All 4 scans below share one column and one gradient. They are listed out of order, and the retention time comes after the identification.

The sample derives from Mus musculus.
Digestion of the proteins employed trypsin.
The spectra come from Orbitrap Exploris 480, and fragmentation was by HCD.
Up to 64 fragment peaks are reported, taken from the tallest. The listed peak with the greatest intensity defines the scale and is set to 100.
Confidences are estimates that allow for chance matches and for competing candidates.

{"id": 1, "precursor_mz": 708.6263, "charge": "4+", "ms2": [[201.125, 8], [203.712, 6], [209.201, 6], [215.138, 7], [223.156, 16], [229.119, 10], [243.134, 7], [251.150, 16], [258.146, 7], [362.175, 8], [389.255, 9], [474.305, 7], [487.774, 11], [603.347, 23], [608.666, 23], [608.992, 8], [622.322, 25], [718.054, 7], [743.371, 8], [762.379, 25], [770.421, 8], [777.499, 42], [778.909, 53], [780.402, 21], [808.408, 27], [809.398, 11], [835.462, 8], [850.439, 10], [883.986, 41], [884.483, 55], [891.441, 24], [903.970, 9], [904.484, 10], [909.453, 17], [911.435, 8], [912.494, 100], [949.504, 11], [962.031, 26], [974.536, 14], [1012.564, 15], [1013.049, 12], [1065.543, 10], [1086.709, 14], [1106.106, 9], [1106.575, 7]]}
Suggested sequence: HLELEWTVGPIPVRDDWGKEVISR [99%]
Explained peaks:
m/z 201.125: int TV
m/z 215.138: int LE-CO
m/z 223.156: a2+
m/z 229.119: int EV
m/z 243.134: int LE
m/z 251.150: b2+
m/z 258.146: int KE
m/z 362.175: b3-H2O+
m/z 474.305: y4+
m/z 487.774: y8++
m/z 603.347: y5+
m/z 608.666: y16+++
m/z 622.322: b5+
m/z 778.909: y13++
m/z 780.402: y20+++
m/z 808.408: b6+
m/z 835.462: y14++
m/z 883.986: y15++
m/z 884.483: y15++ iso1
m/z 891.441: b7-H2O+
m/z 903.970: y16-NH3++
m/z 909.453: b7+
m/z 912.494: y16++
m/z 962.031: y17++
m/z 974.536: y8+
m/z 1012.564: y18++
m/z 1065.543: b9+
m/z 1106.575: b19-NH3++
Elution time: 113.0 minutes

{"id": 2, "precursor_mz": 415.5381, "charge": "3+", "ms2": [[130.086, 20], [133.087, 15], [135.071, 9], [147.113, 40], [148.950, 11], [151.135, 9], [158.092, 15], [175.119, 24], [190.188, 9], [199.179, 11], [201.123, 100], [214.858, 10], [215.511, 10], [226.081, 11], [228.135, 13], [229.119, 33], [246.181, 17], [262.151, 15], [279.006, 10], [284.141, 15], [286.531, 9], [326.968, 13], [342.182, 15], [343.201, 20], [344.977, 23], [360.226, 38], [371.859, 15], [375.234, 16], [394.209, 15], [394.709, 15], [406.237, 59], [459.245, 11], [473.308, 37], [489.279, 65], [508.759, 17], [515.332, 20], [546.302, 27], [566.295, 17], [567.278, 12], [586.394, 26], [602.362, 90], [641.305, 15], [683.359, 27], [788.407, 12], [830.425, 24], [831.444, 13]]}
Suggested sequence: MPWFHGNISR [99%]
Explained peaks:
m/z 158.092: y1-NH3+
m/z 175.119: y1+
m/z 262.151: y2+
m/z 342.182: y6++
m/z 371.859: y9+++
m/z 375.234: y3+
m/z 489.279: y4+
m/z 508.759: y8++
m/z 546.302: y5+
m/z 683.359: y6+
m/z 830.425: y7+
Elution time: 75.1 minutes

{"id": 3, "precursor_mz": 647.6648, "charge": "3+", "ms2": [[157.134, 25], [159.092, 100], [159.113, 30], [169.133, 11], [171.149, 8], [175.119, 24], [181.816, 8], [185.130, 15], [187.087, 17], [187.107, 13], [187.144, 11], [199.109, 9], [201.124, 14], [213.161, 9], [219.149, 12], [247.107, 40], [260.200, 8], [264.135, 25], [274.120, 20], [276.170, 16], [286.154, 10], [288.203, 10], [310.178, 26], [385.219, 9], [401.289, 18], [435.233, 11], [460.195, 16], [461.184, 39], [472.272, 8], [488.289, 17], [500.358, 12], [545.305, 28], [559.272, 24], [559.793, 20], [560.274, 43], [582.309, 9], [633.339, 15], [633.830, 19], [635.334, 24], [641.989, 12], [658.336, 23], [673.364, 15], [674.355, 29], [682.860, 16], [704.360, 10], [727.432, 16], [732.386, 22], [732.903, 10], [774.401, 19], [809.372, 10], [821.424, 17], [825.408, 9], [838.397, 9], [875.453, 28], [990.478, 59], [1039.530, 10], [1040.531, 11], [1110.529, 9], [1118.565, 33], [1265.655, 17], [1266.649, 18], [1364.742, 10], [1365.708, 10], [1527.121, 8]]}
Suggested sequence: QYWVVFKDTTLSYYK [99%]
Explained peaks:
m/z 159.092: Imm-W
m/z 201.124: int LS
m/z 264.135: a2+
m/z 274.120: b2-H2O+
m/z 276.170: int FK
m/z 286.154: int WV
m/z 310.178: y2+
m/z 460.195: b3-H2O+
m/z 461.184: b3-NH3+
m/z 559.272: b4-H2O+
m/z 559.793: y9++
m/z 560.274: y4+
m/z 641.989: precursor-NH3+++
m/z 658.336: b5-H2O+
m/z 673.364: y5+
m/z 674.355: y11-NH3++
m/z 682.860: y11++
m/z 732.386: y12++
m/z 774.401: y6+
m/z 875.453: y7+
m/z 990.478: y8+
m/z 1118.565: y9+
m/z 1265.655: y10+
m/z 1266.649: y10+ iso1
Elution time: 105.9 minutes

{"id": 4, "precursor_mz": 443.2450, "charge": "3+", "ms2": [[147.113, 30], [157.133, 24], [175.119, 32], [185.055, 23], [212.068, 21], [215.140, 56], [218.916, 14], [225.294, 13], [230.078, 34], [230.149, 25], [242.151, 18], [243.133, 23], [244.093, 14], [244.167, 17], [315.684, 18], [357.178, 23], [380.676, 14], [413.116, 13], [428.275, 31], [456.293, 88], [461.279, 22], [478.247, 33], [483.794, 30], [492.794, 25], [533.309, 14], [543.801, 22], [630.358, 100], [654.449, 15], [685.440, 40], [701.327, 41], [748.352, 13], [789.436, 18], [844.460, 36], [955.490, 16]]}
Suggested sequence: LELQDVPEKTR [99%]
Explained peaks:
m/z 175.119: y1+
m/z 215.140: a2+
m/z 243.133: b2+
m/z 315.684: y5++
m/z 357.178: int LQD
m/z 478.247: y8-NH3++
m/z 533.309: y4+
m/z 630.358: y5+
m/z 844.460: y7+
m/z 955.490: y8-NH3+
Elution time: 54.5 minutes